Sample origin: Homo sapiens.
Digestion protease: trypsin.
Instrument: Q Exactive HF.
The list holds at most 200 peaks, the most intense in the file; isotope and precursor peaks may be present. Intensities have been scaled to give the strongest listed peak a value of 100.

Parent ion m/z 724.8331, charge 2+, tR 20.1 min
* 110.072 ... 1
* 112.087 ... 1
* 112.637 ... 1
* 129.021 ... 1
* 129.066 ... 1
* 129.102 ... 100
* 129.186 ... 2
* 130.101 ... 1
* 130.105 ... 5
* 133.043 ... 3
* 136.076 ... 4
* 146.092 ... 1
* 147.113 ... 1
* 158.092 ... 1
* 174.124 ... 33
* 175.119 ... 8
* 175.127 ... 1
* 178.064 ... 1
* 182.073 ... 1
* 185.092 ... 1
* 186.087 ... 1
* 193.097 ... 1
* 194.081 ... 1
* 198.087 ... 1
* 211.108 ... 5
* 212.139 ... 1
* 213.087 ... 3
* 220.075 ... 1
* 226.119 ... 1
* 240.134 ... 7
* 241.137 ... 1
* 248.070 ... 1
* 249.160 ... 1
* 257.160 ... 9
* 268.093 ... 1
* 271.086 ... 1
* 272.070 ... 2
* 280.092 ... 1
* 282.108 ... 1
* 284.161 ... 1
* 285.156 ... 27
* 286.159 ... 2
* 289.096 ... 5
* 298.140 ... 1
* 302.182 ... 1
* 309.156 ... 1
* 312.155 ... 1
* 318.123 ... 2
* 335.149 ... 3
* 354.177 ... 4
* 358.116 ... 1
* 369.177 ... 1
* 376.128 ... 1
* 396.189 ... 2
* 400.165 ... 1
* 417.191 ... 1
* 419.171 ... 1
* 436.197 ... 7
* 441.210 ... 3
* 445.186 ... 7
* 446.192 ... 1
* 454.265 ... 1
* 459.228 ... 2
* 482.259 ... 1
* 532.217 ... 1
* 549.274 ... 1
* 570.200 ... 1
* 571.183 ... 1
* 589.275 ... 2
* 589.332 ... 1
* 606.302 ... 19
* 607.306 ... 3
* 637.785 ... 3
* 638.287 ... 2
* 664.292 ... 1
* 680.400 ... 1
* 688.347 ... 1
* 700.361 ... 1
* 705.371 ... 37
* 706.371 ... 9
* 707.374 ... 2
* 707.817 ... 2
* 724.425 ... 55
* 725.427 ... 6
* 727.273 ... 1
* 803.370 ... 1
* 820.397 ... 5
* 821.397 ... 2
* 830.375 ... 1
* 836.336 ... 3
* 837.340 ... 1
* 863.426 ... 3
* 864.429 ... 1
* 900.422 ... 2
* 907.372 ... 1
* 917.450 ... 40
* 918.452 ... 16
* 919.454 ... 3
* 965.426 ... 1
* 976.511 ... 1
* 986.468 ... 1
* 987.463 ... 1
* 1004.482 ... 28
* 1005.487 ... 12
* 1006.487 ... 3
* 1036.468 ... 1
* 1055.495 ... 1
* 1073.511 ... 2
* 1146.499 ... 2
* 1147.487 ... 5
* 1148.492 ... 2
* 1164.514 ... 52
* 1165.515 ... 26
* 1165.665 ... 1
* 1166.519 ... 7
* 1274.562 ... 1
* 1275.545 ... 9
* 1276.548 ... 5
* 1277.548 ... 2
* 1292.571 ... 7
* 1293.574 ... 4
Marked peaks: 175.119 (y1 +R) | 335.149 (y2 +C[Carbamidomethyl]) | 436.197 (y3 +T) | 606.302 (y5 +GL) | 705.371 (y6 +V) | 820.397 (y7 +D) | 917.450 (y8 +P) | 459.228 (y8^2) | 1004.482 (y9 +S) | 1164.514 (y10 +C[Carbamidomethyl]) | 1292.571 (y11 +Q) | 285.156 (b2 +[Carbamidomethyl]-VQ) | 445.186 (b3 +C[Carbamidomethyl]) | 532.217 (b4 +S) | 158.092 (y1-NH3) | 318.123 (y2-NH3) | 419.171 (y3-NH3) | 589.275 (y5-NH3) | 688.347 (y6-NH3) | 803.370 (y7-NH3) | 900.422 (y8-NH3) | 986.468 (y9-H2O) | 1146.499 (y10-H2O) | 1147.487 (y10-NH3) | 1275.545 (y11-NH3) | 637.785 (y11-H2O^2) | 727.273 (b6-NH3) | 129.102 (a1) | 257.160 (a2) | 417.191 (a3) | 185.092 (int SP) | 213.087 (int PD) | 220.075 (int C[Carbamidomethyl]S-CO) | 248.070 (int C[Carbamidomethyl]S) | 289.096 (int QC[Carbamidomethyl]) | 312.155 (int PDV) | 358.116 (int QC[Carbamidomethyl]S-H2O) | 369.177 (int PDVG) | 376.128 (int QC[Carbamidomethyl]S) | 482.259 (int PDVGL) | 112.087 (imm R-NH3) | 133.043 (imm C(cam)) | 130.105 (a1 iso1) | 286.159 (b2 iso1) | 446.192 (b3 iso1) | 607.306 (y5 iso1) | 638.287 (y11-H2O^2 iso1) | 706.371 (y6 iso1) | 707.374 (y6 iso2) | 821.397 (y7 iso1) | 918.452 (y8 iso1) | 919.454 (y8 iso2) | 1005.487 (y9 iso1) | 1006.487 (y9 iso2) | 1148.492 (y10-NH3 iso1) | 1165.515 (y10 iso1) | 1166.519 (y10 iso2) | 1276.548 (y11-NH3 iso1) | 1277.548 (y11-NH3 iso2) | 1293.574 (y11 iso1)
Top hit: [Carbamidomethyl]-VQC[Carbamidomethyl]SPDVGLTC[Carbamidomethyl]R
Probability: 0.85
Modifications: carbamidomethylation on the N-terminus, carbamidomethylation on C3 and carbamidomethylation on C11
Mass error: -2.2 ppm
Matched intensity: 75%
Protein match: Mucin-5AC (MUC5AC, P98088)